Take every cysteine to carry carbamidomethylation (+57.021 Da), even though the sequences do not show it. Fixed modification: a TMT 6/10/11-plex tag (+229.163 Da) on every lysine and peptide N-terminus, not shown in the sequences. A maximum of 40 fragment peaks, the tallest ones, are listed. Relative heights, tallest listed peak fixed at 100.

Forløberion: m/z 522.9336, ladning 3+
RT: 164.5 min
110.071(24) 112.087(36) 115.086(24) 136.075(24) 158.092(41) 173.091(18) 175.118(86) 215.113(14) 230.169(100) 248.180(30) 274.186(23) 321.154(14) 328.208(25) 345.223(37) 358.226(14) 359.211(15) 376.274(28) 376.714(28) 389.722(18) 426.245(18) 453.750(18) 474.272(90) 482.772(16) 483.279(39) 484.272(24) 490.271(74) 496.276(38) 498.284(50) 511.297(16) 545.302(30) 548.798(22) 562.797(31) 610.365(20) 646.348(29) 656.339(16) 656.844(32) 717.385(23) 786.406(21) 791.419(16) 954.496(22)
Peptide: ERPAS[+79.9663]ATAELGR (confidence 0.99)
Mods: phosphorylation on S5 | Calculated mass: 1565.7766 Da | Matched intensity: 53% | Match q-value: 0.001 | Order not shown by the fragments: R2-S5, A8-E9, L10-G11
Fragment ions: 112.09 (imm R-NH3); 158.09 (y1-NH3); 173.09 (AT internal); 175.12 (y1); 215.11 (y2-NH3); 230.17 (cleaved tag); 345.22 (y3); 359.21 (b1); 376.71 (b5-H3PO4++); 490.27 (precursor-H3PO4+++); 498.28 (b2-NH3); 545.30 (y5); 562.80 (b9-H3PO4++); 646.35 (y6); 717.39 (y7); 786.41 (y8-H3PO4); 954.50 (y10-H3PO4)

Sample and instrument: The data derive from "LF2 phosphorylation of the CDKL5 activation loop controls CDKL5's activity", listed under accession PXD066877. Material from Chlamydomonas reinhardtii was analysed. Sample details: method: TMT 6-plex, Q Exactive Plus. The protease used was trypsin. Fragmentation technique: HCD.